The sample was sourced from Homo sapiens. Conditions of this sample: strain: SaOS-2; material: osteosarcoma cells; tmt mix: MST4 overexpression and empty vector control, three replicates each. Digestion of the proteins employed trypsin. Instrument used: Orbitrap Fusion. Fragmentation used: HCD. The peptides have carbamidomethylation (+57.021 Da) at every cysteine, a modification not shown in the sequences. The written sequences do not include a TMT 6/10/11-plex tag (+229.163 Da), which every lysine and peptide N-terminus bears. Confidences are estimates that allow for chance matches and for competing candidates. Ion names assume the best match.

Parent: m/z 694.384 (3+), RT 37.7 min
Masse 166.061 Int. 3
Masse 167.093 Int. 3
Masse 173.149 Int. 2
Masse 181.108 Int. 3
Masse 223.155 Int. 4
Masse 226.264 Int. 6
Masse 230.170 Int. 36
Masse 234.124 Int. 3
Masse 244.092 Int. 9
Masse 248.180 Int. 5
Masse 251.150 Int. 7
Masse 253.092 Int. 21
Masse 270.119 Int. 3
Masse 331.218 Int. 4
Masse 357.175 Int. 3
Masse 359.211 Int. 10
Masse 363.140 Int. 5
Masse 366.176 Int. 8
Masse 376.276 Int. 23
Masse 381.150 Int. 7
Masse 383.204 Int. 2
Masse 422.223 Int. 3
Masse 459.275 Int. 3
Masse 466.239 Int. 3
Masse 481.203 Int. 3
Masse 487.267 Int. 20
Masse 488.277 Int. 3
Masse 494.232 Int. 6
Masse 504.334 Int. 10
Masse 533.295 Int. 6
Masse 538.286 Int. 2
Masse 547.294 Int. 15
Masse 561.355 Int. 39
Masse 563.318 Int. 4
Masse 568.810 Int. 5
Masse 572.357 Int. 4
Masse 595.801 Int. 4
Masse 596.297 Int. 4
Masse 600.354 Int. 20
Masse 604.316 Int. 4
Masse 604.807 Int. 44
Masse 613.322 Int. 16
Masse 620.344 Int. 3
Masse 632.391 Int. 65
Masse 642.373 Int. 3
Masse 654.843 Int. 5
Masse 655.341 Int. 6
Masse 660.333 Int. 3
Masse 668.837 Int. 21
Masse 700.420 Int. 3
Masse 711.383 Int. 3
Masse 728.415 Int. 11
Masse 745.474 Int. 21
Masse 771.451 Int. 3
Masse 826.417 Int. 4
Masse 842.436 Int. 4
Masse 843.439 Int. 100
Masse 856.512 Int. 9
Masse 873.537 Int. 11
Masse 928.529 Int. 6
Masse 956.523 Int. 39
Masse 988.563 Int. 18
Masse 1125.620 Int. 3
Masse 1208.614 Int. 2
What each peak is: [(376.276, "y1"), (504.334, "y2"), (561.355, "y3"), (632.391, "y4"), (745.474, "y5"), (873.537, "y6"), (988.563, "y7"), (1125.620, "y8"), (563.318, "y8++"), (359.211, "b1"), (487.267, "b2"), (600.354, "b3"), (728.415, "b4"), (843.439, "b5"), (956.523, "b6"), (547.294, "b7++"), (1208.614, "b8"), (604.807, "b8++"), (668.837, "b9++"), (856.512, "y6-NH3"), (711.383, "b4-NH3"), (826.417, "b5-NH3"), (538.286, "b7-H2O++"), (595.801, "b8-H2O++"), (596.297, "b8-NH3++"), (331.218, "a1"), (459.275, "a2"), (572.357, "a3"), (700.420, "a4"), (928.529, "a6"), (223.155, "internal LH-CO"), (244.092, "internal QD"), (251.150, "internal LH"), (253.092, "internal HD"), (357.175, "internal LQD"), (366.176, "internal DLH"), (381.150, "internal HDQ"), (481.203, "internal DLHD"), (494.232, "internal QDLH"), (230.170, "cleaved tag")]
Top candidate: EQLQDLHDQIAGQK
Chance of being right: 99%
Alternatives: none
PTMs: only the fixed ones | Explained intensity: 86% | Bond coverage: 13 of 13 | Protein match: Golgin subfamily A member 5 (GOLGA5, Q8TBA6) | Neutral mass: 2080.130 Da | Residues the ladder does not order: none